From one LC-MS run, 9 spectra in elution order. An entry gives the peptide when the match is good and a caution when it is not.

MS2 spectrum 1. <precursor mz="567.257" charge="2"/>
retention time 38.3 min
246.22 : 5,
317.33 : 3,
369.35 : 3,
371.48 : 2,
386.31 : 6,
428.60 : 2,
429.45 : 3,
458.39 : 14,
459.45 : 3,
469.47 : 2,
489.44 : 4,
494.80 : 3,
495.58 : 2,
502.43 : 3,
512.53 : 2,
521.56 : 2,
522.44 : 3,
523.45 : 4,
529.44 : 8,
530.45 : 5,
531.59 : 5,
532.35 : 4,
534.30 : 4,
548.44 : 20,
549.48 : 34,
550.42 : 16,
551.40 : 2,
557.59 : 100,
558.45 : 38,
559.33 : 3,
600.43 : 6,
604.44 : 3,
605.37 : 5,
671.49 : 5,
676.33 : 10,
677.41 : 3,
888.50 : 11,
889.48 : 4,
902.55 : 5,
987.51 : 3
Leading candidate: AC[Carbamidomethyl]GC[Propionamide]AAAPDVK (0.75)
Measured neutral mass: 1132.499 Da
Peak identities: [(246.22, "y2"), (458.39, "y4"), (459.45, "y4 M+1"), (529.44, "y5"), (534.30, "b5"), (600.43, "y6"), (605.37, "b6"), (671.49, "y7"), (676.33, "b7"), (677.41, "b7 M+1"), (888.50, "b9"), (889.48, "b9 M+1"), (902.55, "y9"), (987.51, "b10")]

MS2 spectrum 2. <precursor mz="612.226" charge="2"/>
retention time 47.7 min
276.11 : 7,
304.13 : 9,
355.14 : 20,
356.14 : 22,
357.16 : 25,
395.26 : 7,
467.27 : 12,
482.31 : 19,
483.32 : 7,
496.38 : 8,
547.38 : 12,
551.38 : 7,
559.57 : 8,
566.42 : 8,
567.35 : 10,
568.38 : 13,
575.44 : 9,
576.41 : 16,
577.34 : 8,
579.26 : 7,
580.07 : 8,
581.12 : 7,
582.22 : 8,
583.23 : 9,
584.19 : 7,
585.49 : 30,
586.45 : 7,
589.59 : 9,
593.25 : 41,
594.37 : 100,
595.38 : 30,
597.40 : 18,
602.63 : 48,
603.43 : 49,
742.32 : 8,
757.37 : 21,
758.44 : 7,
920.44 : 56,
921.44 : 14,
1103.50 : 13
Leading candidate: C[Propionamide]EYC[Carbamidomethyl]DSGYR (0.75)
Measured neutral mass: 1222.437 Da
Peak identities: [(276.11, "a2"), (304.13, "b2"), (395.26, "y3"), (467.27, "b3"), (482.31, "y4"), (483.32, "y4 M+1"), (579.26, "y5-H2O"), (597.40, "y5"), (603.43, "prec-H2O²⁺"), (742.32, "b5"), (757.37, "y6"), (758.44, "y6 M+1"), (920.44, "y7"), (921.44, "y7 M+1")]

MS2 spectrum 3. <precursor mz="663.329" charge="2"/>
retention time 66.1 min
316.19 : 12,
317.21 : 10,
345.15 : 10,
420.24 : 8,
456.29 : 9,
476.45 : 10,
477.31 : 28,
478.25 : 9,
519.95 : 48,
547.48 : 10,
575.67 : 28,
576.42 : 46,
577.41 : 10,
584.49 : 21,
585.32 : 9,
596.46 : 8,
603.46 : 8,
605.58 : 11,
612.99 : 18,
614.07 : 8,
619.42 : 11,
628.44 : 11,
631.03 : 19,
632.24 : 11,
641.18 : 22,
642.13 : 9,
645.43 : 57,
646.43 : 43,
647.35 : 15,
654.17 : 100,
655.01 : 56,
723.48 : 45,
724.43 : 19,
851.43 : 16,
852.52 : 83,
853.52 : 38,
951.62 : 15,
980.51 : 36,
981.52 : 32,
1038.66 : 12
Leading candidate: TGESVEFVC[Propionamide]KR (0.75)
Measured neutral mass: 1324.643 Da
Peak identities: [(456.29, "b5-H2O"), (476.45, "y7²⁺"), (477.31, "y3"), (478.25, "y3 M+1"), (519.95, "y8²⁺"), (576.42, "y4"), (577.41, "y4 M+1"), (584.49, "y9²⁺"), (603.46, "b6"), (612.99, "y10²⁺"), (654.17, "prec-H2O²⁺"), (723.48, "y5"), (724.43, "y5 M+1"), (852.52, "y6"), (853.52, "y6 M+1"), (951.62, "y7"), (1038.66, "y8")]

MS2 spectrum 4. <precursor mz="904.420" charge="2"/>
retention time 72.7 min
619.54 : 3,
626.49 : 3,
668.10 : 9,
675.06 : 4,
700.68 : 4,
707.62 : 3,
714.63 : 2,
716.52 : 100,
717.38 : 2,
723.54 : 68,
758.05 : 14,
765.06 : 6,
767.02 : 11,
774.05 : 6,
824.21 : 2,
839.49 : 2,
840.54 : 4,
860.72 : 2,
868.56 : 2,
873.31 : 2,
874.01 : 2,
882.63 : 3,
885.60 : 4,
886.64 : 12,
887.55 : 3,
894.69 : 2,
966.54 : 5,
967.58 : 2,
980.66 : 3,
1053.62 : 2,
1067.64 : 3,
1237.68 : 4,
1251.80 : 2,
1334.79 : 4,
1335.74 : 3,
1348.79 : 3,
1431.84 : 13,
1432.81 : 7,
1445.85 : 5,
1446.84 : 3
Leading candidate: C[Propionamide]TTPPPSSGPTYQC[Carbamidomethyl]LK (0.40)
Measured neutral mass: 1806.825 Da
Peak identities: [(619.54, "y11²⁺"), (668.10, "y12²⁺ or b6"), (716.52, "y13²⁺"), (758.05, "y14-H2O²⁺"), (767.02, "y14²⁺"), (966.54, "y8"), (967.58, "y8 M+1"), (1053.62, "y9"), (1237.68, "y11"), (1334.79, "y12"), (1335.74, "y12 M+1"), (1431.84, "y13"), (1432.81, "y13 M+1")]

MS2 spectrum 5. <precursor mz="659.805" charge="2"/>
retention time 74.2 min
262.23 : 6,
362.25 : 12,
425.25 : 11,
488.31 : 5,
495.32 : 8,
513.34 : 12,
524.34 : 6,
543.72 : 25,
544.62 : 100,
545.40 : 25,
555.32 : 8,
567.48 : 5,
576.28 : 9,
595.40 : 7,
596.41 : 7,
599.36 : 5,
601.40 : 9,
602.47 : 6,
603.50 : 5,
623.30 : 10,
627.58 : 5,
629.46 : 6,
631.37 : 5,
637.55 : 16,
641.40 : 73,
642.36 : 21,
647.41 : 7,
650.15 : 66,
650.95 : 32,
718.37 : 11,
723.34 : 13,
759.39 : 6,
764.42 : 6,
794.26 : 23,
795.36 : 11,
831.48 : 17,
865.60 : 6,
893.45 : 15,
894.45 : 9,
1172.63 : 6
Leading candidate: AEDTALYYC[Propionamide]AK (0.40)
Measured neutral mass: 1317.595 Da
Peak identities: [(488.31, "b5"), (555.32, "y4"), (601.40, "b6"), (718.37, "y5"), (764.42, "b7"), (831.48, "y6"), (1172.63, "b10")]

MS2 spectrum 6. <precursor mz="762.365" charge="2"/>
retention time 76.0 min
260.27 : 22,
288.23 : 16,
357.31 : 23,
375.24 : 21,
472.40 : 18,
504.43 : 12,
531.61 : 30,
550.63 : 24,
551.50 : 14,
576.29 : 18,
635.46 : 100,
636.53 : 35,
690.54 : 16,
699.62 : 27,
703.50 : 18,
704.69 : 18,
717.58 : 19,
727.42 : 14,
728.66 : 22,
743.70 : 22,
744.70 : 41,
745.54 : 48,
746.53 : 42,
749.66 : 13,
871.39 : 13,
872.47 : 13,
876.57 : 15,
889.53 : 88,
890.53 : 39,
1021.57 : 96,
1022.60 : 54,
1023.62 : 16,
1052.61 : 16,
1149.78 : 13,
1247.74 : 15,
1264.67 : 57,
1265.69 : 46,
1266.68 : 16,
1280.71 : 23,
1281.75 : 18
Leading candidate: no peptide assigned
Measured neutral mass: 1522.715 Da

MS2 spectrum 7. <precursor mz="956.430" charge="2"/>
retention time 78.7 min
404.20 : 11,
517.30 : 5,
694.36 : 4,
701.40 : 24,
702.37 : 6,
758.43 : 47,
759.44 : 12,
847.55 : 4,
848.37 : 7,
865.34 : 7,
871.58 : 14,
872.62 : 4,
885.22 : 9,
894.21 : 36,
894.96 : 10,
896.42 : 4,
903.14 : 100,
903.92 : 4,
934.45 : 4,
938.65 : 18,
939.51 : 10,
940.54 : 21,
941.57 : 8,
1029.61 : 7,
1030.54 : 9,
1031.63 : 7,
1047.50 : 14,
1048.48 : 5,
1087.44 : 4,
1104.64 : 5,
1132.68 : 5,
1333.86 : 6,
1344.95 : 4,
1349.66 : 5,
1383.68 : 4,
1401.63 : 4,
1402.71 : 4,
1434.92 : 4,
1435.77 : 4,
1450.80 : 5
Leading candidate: no peptide assigned
Measured neutral mass: 1910.845 Da

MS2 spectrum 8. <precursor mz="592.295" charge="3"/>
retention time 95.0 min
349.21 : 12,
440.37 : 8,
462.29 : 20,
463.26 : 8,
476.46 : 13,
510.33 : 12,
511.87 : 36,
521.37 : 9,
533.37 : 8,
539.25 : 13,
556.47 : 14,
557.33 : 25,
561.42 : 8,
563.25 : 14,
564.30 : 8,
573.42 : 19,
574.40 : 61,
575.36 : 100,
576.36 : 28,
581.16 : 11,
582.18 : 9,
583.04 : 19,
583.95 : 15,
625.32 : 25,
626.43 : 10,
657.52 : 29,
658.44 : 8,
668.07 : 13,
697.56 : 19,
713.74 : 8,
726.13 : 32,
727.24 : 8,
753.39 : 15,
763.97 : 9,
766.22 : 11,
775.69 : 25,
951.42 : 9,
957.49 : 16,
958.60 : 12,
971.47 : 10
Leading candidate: LPAVEPTDQAQYLC[Propionamide]R (0.75)
Measured neutral mass: 1773.863 Da
Peak identities: [(349.21, "y2"), (462.29, "y3"), (463.26, "y3 M+1"), (476.46, "b9²⁺"), (510.33, "b5"), (511.87, "b10²⁺"), (625.32, "y4"), (626.43, "y4 M+1"), (657.52, "b12²⁺"), (753.39, "y5"), (951.42, "b9")]

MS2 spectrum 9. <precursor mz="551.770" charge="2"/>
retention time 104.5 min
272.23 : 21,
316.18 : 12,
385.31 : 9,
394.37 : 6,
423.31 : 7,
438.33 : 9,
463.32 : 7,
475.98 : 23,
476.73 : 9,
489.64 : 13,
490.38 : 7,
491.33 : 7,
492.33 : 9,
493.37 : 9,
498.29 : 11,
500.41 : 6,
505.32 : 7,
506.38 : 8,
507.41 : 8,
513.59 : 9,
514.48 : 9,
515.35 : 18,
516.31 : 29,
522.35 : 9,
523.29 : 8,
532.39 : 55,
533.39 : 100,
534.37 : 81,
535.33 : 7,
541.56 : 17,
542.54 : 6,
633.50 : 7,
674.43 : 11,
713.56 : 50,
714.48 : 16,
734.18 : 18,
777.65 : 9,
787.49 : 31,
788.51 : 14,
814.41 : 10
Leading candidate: no peptide assigned
Measured neutral mass: 1101.525 Da

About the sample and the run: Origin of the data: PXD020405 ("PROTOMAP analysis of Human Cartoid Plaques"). The sample was obtained from Homo sapiens. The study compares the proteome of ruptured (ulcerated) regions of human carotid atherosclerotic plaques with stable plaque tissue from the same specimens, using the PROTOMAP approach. The sample: material: carotid atherosclerotic plaque tissue; clinical group: carotid atherosclerosis; method: SDS-PAGE in-gel tryptic digest, label-free LC-MS/MS; fraction: gel band 2. The digest was prepared with trypsin. The peptide ions were fragmented by CID. Low-resolution MS/MS; allow 0.5 m/z on fragment masses.